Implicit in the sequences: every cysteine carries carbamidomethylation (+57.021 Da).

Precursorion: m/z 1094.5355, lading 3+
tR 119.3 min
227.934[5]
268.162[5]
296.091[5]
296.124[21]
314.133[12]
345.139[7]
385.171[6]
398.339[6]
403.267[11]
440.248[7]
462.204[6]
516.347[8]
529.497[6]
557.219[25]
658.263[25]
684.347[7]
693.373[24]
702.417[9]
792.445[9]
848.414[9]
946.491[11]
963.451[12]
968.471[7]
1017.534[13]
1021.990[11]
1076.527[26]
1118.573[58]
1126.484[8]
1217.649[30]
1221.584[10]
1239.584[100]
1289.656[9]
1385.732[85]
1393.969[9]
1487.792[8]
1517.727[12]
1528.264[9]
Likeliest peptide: KSELFQDDLYPDTAGDTPAVTADEWLAGKK
How sure: probable
Competing matches: n/a
PTMs: none; Chemical formula: C146H221N35O51; Theoretical neutral mass: 3280.5776 Da; Mass error: +2.2 ppm; Protein: Coronin (MEDL_16865, A0A8S3R524); Neutral mass: 3280.585 Da
Identified fragments:
y4 403.267
y5 516.347
y6 702.417
y8 946.491
y9 1017.534
y10 1118.573
y11 1217.649
y13 1385.732
y13++ 693.373
y20++ 1021.990
b7 848.414
b8 963.451
b9 1076.527
b10 1239.584
b4-H2O 440.248
b10-H2O 1221.584
int. PDT-H2O 296.124
int. PDT 314.133
int. DTAG 345.139
int. PDTA 385.171
int. PDTAGD 557.219

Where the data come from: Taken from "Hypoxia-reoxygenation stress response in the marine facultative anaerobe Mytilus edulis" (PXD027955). Taxonomy: Mytilus edulis. Recorded for this sample: material: digestive gland mitochondria; extract: phosphoprotein enrichment; treatment: hypoxia-reoxygenation (10 min anoxia, 15 min reoxygenation). Digestion was done with trypsin. Measured on Q Exactive.